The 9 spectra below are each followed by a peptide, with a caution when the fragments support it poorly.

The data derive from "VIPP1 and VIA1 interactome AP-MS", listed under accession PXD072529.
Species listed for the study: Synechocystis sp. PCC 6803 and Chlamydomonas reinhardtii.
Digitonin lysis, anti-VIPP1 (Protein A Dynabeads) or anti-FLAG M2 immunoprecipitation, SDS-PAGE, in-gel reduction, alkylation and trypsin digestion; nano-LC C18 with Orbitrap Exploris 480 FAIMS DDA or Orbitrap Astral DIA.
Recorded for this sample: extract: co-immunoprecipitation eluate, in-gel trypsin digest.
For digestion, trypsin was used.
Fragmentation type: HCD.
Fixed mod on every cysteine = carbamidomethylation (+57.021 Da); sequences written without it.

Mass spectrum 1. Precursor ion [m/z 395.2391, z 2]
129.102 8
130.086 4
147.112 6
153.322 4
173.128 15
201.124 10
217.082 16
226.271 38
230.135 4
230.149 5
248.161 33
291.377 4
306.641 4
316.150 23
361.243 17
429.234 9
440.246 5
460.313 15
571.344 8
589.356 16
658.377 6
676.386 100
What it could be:
- ISEVLTK, high
Ions assigned:
129.102 8 y1-H2O
130.086 4 y1-NH3
147.112 6 y1
153.322 4 ?
173.128 15 a2
201.124 10 b2
217.082 16 int. SE
226.271 38 ?
230.135 4 ?
230.149 5 y2-H2O
248.161 33 y2
291.377 4 ?
306.641 4 ?
316.150 23 int. SEV
361.243 17 y3
429.234 9 b4
440.246 5 ?
460.313 15 y4
571.344 8 y5-H2O
589.356 16 y5
658.377 6 y6-H2O
676.386 100 y6

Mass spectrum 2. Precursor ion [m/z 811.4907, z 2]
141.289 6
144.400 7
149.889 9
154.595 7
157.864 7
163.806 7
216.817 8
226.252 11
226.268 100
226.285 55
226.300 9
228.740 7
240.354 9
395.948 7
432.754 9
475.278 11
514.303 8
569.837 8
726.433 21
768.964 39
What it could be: unidentified

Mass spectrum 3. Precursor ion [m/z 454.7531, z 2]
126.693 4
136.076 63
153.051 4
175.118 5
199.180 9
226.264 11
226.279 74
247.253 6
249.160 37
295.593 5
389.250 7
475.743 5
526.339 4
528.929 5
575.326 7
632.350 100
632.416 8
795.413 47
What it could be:
- LYGWTLR, fairly high
Ions assigned:
126.693 4 ?
136.076 63 imm Y
153.051 4 ?
175.118 5 y1
199.180 9 ?
226.264 11 ?
226.279 74 ?
247.253 6 ?
249.160 37 a2
295.593 5 ?
389.250 7 y3
475.743 5 ?
526.339 4 ?
528.929 5 ?
575.326 7 y4
632.350 100 y5
632.416 8 ?
795.413 47 y6

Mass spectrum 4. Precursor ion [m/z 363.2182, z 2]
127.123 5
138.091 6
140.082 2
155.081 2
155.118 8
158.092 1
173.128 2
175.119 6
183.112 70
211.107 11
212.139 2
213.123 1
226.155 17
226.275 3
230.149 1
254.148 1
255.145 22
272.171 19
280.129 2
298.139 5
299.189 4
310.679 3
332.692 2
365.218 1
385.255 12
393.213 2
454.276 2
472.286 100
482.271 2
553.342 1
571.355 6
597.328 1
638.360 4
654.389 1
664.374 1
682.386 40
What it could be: unknown

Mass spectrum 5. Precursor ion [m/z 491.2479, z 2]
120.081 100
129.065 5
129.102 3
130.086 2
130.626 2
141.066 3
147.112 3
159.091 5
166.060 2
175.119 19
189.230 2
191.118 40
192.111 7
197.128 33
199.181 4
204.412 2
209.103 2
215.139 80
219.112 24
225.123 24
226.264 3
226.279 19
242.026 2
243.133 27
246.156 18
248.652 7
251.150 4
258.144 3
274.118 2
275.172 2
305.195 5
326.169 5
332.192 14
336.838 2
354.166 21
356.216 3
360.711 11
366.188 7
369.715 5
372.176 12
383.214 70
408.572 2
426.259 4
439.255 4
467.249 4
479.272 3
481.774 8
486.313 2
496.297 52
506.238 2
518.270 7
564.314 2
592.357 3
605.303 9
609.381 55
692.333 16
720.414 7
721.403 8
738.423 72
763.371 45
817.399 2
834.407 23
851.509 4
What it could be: unknown

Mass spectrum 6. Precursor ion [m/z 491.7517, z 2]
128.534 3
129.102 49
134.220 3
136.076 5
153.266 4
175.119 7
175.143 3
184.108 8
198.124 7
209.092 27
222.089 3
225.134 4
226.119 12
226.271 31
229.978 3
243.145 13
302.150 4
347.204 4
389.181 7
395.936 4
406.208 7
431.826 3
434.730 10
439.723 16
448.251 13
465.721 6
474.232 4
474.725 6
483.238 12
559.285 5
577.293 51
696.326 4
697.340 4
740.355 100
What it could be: unknown

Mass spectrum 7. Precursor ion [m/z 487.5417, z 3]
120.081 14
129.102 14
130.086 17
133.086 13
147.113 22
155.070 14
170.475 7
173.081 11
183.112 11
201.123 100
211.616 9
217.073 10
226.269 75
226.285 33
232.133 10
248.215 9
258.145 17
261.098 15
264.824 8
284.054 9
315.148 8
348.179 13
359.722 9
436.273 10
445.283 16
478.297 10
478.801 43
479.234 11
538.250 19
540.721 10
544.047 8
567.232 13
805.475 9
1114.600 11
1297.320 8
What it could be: no confident match

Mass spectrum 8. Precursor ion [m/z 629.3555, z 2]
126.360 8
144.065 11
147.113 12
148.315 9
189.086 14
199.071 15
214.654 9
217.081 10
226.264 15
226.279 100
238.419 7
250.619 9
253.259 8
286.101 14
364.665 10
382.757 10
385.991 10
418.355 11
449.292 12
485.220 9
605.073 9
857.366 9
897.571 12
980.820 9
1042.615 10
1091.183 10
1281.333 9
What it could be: no reliable match

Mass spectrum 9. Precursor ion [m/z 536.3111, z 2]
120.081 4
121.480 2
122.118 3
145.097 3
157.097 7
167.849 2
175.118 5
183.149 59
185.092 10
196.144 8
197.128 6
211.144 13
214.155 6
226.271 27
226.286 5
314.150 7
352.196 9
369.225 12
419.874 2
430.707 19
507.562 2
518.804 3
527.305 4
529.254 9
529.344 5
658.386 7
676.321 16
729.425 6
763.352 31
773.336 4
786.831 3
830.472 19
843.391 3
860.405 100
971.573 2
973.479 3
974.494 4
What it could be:
- QITAEQLLR, fairly high
Ions assigned:
120.081 4 ?
121.480 2 ?
122.118 3 ?
145.097 3 ?
157.097 7 ?
167.849 2 ?
175.118 5 y1
183.149 59 ?
185.092 10 ?
196.144 8 ?
197.128 6 ?
211.144 13 ?
214.155 6 a2
226.271 27 ?
226.286 5 ?
314.150 7 ?
352.196 9 ?
369.225 12 ?
419.874 2 ?
430.707 19 ?
507.562 2 ?
518.804 3 ?
527.305 4 parent-H2O++
529.254 9 ?
529.344 5 y4
658.386 7 y5
676.321 16 ?
729.425 6 y6
763.352 31 ?
773.336 4 ?
786.831 3 ?
830.472 19 y7
843.391 3 ?
860.405 100 ?
971.573 2 ?
973.479 3 ?
974.494 4 ?